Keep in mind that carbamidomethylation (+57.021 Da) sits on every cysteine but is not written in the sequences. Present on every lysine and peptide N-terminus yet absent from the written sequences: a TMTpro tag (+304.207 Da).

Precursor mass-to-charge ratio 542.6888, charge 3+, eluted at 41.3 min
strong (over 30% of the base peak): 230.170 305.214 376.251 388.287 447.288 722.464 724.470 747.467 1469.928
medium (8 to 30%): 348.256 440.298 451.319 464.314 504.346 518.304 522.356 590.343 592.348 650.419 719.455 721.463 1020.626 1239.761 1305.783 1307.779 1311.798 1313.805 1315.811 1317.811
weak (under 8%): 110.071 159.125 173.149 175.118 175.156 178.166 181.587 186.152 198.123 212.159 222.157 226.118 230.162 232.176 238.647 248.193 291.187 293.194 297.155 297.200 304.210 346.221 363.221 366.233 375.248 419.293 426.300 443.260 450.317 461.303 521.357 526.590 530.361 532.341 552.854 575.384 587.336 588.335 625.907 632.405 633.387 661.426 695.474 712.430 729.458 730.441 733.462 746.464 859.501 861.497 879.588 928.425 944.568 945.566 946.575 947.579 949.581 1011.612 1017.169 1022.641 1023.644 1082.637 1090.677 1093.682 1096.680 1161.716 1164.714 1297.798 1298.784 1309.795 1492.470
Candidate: AAKPQAK
Confidence in the match: 0.99
Could also be: -
Mods: only the fixed ones | Mass error: -0.0 ppm | Intensity explained: 35% | Backbone bonds with an ion: 6 of 6 | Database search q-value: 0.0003 | Protein: Nucleolar and coiled-body phosphoprotein 1 (Nolc1, E9Q5C9) | Taxon: Mus musculus | Order not shown by the fragments: none
Fragment assignments: 451.319 y1; 522.356 y2; 650.419 y3; 747.467 y4; 625.907 y6²⁺; 376.251 b1; 447.288 b2; 879.588 b3; 440.298 b3²⁺; 552.854 b5²⁺; 504.346 y2-H2O; 632.405 y3-H2O; 633.387 y3-NH3; 729.458 y4-H2O; 730.441 y4-NH3; 348.256 a1; 419.293 a2; 297.155 int(PQA); 305.214 whole tag

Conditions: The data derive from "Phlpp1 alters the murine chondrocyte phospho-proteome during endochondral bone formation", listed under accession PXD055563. The sample was prepared from Mus musculus. Recorded for this sample: material: chondrocytes; extract: total protein (unenriched); fraction: 06. Protease used: trypsin. Acquisition instrument: Orbitrap Fusion Lumos.